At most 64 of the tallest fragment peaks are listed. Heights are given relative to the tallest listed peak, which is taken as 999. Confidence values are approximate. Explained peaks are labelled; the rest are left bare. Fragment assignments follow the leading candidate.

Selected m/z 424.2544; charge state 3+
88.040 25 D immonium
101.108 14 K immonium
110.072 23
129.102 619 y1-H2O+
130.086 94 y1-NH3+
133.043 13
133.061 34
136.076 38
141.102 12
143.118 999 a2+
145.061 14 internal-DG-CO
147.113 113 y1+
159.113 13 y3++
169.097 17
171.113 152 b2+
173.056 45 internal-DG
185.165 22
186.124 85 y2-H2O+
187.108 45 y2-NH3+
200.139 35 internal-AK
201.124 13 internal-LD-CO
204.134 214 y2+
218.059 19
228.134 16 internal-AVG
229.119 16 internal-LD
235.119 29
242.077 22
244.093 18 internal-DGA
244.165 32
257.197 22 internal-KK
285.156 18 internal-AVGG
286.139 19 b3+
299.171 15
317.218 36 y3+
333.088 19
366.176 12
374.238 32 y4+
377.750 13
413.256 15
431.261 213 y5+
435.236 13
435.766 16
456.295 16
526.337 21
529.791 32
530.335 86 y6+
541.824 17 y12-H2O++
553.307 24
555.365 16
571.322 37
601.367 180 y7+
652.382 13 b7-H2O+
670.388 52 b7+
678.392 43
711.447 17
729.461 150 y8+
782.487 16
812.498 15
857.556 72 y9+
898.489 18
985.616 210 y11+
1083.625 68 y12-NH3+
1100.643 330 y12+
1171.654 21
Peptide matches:
1) GLDGAKKAVGGLGK [high]
Mods: none
Molecular formula: C55H99N17O17
Theoretical neutral mass: 1269.7405 Da
Error: +0.7 ppm
Explained intensity: 86%
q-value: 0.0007
Source protein: Dermcidin (DCD, P81605)
Location: 69-82
Neutral mass: 1269.741 Da
Order not shown by the fragments: G1-L2, G4-A5

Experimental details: The sample derives from Homo sapiens. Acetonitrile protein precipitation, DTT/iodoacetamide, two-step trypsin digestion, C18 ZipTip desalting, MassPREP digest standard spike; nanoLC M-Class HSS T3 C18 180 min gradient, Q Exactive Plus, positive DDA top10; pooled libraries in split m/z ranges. Recorded for this sample: material: eccrine sweat; clinical group: healthy. The proteins had been digested by trypsin. Run on Q Exactive Plus. Fragments with a clear isotope pattern were recalculated as singly charged ions.